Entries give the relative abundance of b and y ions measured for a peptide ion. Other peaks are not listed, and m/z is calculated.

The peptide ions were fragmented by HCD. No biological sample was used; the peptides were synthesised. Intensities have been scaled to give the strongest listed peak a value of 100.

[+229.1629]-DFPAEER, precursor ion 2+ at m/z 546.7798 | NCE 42
175.119 <100> = y1;
301.151 <2> = y5^2;
304.162 <94> = y2;
345.197 <86> = b1;
433.204 <3> = y3;
492.266 <68> = b2;
504.241 <4> = y4;
589.318 <15> = b3;
601.294 <21> = y5;
660.355 <29> = b4;
748.362 <57> = y6;
789.398 <19> = b5;
918.441 <4> = b6

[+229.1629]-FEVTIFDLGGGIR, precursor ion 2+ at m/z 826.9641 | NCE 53
175.119 <76> = y1;
288.203 <4> = y2;
344.193 <1> = y7^2;
345.224 <6> = y3;
377.239 <68> = b1;
402.246 <6> = y4;
506.281 <100> = b2;
572.352 <46> = y6;
605.350 <29> = b3;
687.378 <3> = y7;
706.397 <26> = b4;
819.481 <4> = b5;
834.447 <1> = y8;
1081.577 <4> = b7

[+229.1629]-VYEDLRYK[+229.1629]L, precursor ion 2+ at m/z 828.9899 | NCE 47
329.239 <90> = b1;
404.766 <13> = y4^2;
489.360 <31> = y2;
492.302 <30> = b2;
621.345 <24> = b3;
652.423 <37> = y3;
736.371 <100> = b4;
808.524 <48> = y4;
849.456 <12> = b5;
921.608 <47> = y5

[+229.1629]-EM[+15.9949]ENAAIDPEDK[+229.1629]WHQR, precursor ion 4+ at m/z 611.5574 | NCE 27
175.119 <1> = y1;
303.178 <1> = y2;
359.213 <1> = b1;
442.237 <36> = y8^3;
480.579 <6> = y9^3;
492.290 <8> = y5^2;
506.248 <7> = b2;
518.274 <8> = y10^3;
541.953 <6> = y11^3;
549.804 <3> = y6^2;
565.632 <2> = y12^3;
614.325 <3> = y7^2;
626.316 <1> = y4;
635.291 <6> = b3;
662.852 <100> = y8^2;
720.365 <64> = y9^2;
749.334 <13> = b4;
776.907 <58> = y10^2;
812.426 <31> = y11^2;
820.371 <16> = b5;
847.944 <10> = y12^2;
891.408 <17> = b6;
904.966 <2> = y13^2;
1004.492 <1> = b7;
1119.519 <3> = b8

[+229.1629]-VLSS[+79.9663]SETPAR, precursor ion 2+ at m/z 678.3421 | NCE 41
175.119 <100> = y1;
246.156 <4> = y2;
329.239 <89> = b1;
343.209 <32> = y3;
442.323 <47> = b2;
444.257 <37> = y4;
529.355 <9> = b3;
573.299 <5> = y5;
660.331 <10> = y6

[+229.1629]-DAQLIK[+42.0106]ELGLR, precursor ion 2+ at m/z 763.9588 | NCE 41
175.119 <85> = y1;
288.203 <7> = y2;
345.197 <84> = b1;
416.234 <40> = b2;
458.309 <52> = y4;
470.787 <4> = b6^2;
535.308 <1> = b7^2;
544.293 <100> = b3;
587.351 <10> = y5;
657.377 <85> = b4;
757.457 <15> = y6;
770.461 <47> = b5;
870.541 <13> = y7;
940.567 <13> = b6;
983.625 <10> = y8;
1069.609 <14> = b7;
1111.683 <6> = y9;
1182.720 <39> = y10;
1239.715 <2> = b9

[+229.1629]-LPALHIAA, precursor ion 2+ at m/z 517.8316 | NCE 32
274.176 <2> = y3;
343.254 <4> = b1;
381.247 <100> = b5^2;
411.235 <2> = y4;
437.789 <21> = b6^2;
473.308 <12> = b7^2;
511.344 <5> = b3;
624.428 <53> = b4;
761.487 <8> = b5

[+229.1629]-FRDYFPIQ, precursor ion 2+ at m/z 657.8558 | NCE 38
147.076 <38> = y1;
260.160 <8> = y2;
357.213 <18> = y3;
377.239 <6> = b1;
406.219 <15> = b4^2;
479.753 <44> = b5^2;
504.282 <3> = y4;
528.279 <100> = b6^2;
533.340 <3> = b2;
584.821 <19> = b7^2;
648.367 <14> = b3;
811.430 <6> = b4;
958.498 <27> = b5;
1168.635 <4> = b7

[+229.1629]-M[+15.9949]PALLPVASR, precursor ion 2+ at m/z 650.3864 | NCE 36
175.119 <14> = y1;
262.151 <2> = y2;
333.188 <2> = y3;
377.206 <14> = b1;
529.309 <15> = y5;
545.295 <2> = b3;
642.393 <8> = y6;
658.380 <8> = b4;
755.477 <7> = y7;
771.464 <11> = b5;
826.515 <6> = y8;
923.567 <100> = y9;
1038.622 <1> = b8

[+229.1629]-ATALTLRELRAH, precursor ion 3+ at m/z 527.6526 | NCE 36
156.077 <100> = y1;
227.114 <20> = y2;
301.207 <12> = b1;
313.174 <1> = y5^2;
383.215 <8> = y3;
391.225 <2> = y6^2;
402.255 <14> = b2;
447.767 <4> = y7^2;
473.292 <77> = b3;
478.808 <22> = b7^2;
496.299 <27> = y4;
543.329 <29> = b8^2;
554.833 <2> = y9^2;
586.376 <56> = b4;
590.352 <4> = y10^2;
599.871 <15> = b9^2;
625.342 <20> = y5;
640.875 <9> = y11^2;
677.922 <6> = b10^2;
687.424 <33> = b5;
800.508 <3> = b6

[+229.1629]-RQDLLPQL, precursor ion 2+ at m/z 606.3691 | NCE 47
132.102 <15> = y1;
260.160 <15> = y2;
357.213 <20> = y3;
371.724 <45> = b4^2;
386.271 <30> = b1;
428.266 <15> = b5^2;
476.793 <5> = b6^2;
514.330 <10> = b2;
629.357 <100> = b3;
742.441 <25> = b4;
855.525 <5> = b5

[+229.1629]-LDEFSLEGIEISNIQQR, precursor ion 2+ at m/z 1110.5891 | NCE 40
175.119 <35> = y1;
303.178 <8> = y2;
343.254 <27> = b1;
431.236 <12> = y3;
458.281 <100> = b2;
544.320 <9> = y4;
587.324 <54> = b3;
658.363 <7> = y5;
734.392 <25> = b4;
745.395 <21> = y6;
821.424 <39> = b5;
858.479 <18> = y7;
934.508 <16> = b6;
987.522 <9> = y8;
1063.551 <16> = b7;
1120.572 <27> = b8;
1157.627 <19> = y10